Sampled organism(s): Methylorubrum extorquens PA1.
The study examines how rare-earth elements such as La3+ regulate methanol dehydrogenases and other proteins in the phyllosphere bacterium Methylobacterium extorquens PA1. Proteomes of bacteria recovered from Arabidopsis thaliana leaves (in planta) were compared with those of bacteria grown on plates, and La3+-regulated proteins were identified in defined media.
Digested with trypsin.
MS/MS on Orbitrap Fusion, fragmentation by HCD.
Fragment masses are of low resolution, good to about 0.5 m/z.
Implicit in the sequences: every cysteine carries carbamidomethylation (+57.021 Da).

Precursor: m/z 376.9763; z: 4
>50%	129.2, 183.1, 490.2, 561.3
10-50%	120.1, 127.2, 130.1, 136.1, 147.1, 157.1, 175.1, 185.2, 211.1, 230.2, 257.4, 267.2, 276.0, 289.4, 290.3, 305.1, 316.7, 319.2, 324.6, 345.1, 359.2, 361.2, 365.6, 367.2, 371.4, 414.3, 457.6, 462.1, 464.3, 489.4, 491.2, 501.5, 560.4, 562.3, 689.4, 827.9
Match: EQHLAVGPLALTKK
Certainty: highly likely, 90%
Modified residues: none
Mass error: -0.8 ppm
Backbone bonds with an ion: 4 of 13
Marked peaks: {"129.2": "y1-H2O", "147.1": "y1", "230.2": "a2", "359.2": "b7-H2O^2 or y3-NH3", "367.2": "a3", "414.3": "y8^2", "489.4": "y4", "490.2": "b4-H2O or y10-H2O^2", "560.4": "y5", "561.3": "b5-H2O"}